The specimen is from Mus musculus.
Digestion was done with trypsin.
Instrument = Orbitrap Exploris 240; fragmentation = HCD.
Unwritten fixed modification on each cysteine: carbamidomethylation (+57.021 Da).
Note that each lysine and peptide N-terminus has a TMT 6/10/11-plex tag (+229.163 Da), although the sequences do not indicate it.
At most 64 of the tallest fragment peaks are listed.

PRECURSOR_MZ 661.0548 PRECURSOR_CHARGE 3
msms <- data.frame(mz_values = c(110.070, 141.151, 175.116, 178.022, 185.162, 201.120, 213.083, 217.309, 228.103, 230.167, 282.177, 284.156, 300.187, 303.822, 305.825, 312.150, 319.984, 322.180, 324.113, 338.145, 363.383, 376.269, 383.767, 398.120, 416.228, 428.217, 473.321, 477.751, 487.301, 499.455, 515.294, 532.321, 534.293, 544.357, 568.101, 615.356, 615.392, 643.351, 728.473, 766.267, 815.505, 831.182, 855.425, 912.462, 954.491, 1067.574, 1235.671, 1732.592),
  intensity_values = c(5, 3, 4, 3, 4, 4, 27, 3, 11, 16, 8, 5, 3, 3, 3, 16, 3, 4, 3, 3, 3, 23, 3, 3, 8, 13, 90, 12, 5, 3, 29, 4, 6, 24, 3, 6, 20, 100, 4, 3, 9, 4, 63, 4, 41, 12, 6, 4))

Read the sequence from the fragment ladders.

The precursor at m/z 661.0548, charge 3+, has a neutral mass of 1980.143 Da.

y fragments, read from the C-terminus, starting with one water and one proton (19.018):
y1 376.269: +357.251 = K(+229.16)
y2 473.321: +97.052 = P
y3 544.357: +71.036 = A
y4 615.392: +71.035 = A
y5 728.473: +113.081 = L/I
y6 815.505: +87.032 = S
The last y ion falls 1165.64 short of MH+, which corresponds to residues left unassigned

b ions, from the N-terminus, starting at a proton (1.007):
b2 416.228: +415.221 = a gap that fits A + D, or E + G, after taking off the terminal +229.16 (order open)
b3 515.294: +99.066 = V
b4 643.351: +128.057 = Q
b6 855.425: +212.074 = a gap that fits D + P (order open)
b7 954.491: +99.066 = V
b8 1067.574: +113.083 = L/I

The complement of y 815.505 lies 99.08 from b 1067.574: V

The steps fix [gap 415.221]VQ[gap 212.074]VLVSLAAPK, where a mass stands for residues that they leave open. L = Leu or Ile.

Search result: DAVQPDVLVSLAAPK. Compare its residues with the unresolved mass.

(+229.16)-DA accounts for the 415.221 gap (calc. 415.227).
PD accounts for the 212.074 gap (calc. 212.080).
Its calculated mass is 1980.166 Da, and the precursor gives 1980.143.

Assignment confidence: 0.99
Assignments:
| m/z | ion |
|---|---|
| 376.269 | y1 |
| 473.321 | y2 |
| 544.357 | y3 |
| 615.392 | y4 |
| 728.473 | y5 |
| 815.505 | y6 |
| 416.228 | b2 |
| 515.294 | b3 |
| 643.351 | b4 |
| 855.425 | b6 |
| 954.491 | b7 |
| 1067.574 | b8 |
| 1235.671 | b10-H2O |
| 487.301 | a3 |
| 615.356 | a4 |
| 201.120 | SL internal |
| 213.083 | PD internal |
| 282.177 | LVS-H2O internal |
| 300.187 | LVS internal |
| 312.150 | PDV internal |
| 230.167 | intact tag |